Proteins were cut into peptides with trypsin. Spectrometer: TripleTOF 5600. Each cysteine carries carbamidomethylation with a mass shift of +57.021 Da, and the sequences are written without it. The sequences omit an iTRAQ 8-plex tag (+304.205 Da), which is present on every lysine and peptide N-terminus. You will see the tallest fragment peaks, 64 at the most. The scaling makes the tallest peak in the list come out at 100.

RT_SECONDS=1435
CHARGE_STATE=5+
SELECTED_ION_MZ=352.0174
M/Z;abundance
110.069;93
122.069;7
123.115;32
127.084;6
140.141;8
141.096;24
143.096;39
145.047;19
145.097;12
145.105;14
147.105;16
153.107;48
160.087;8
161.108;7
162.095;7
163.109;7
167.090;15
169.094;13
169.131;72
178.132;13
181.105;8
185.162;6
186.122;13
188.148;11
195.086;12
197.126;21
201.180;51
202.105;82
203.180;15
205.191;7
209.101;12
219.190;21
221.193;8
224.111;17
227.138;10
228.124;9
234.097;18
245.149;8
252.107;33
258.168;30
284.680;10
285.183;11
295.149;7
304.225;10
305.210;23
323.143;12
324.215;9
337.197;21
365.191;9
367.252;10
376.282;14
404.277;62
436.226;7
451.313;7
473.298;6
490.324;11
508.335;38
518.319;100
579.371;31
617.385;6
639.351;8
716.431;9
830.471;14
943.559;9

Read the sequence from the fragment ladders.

From precursor m/z 352.0174 and charge 5+, the neutral mass comes to 1755.051 Da.

y ladder from the C-terminus, baseline water + proton = 19.018:
y1 451.313: +432.295 = K(+304.21)
y2 508.335: +57.022 = G
y3 579.371: +71.036 = A
y4 716.431: +137.060 = H
y ion 830.471: +114.040 = tentatively N, or G + G
y ion 943.559: +113.088 = L/I
Gap from the last y ion to MH+: 812.50 = an unassigned stretch

Series: b; read from: N-terminus; start: a proton (1.007):
b1 404.277: +403.270 = V with the terminal +304.21
b2 518.319: +114.042 = N
b3 617.385: +99.066 = V

Given the precursor mass, the b ion at 617.385 and the y ion at 943.559 break bonds that are 196.12 apart: a gap consistent with P + V

Together the steps give VNV[196.12]L[114.040]HAGK, with each open stretch written as its mass. Mass does not tell L from I, so L stands for either.

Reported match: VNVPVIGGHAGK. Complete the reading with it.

196.12 = PV (calculated 196.121)
114.040 = GG (calculated 114.043)
Total: 1755.062 Da calculated, 1755.051 Da from the precursor.

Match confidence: high
Explained peaks:
451.313 → y1
508.335 → y2
579.371 → y3
716.431 → y4
830.471 → y6
943.559 → y7
404.277 → b1
518.319 → b2
617.385 → b3
376.282 → a1
490.324 → a2
252.107 → int. GGH
323.143 → int. GGHA
365.191 → int. IGGH
110.069 → imm. H
305.210 → whole tag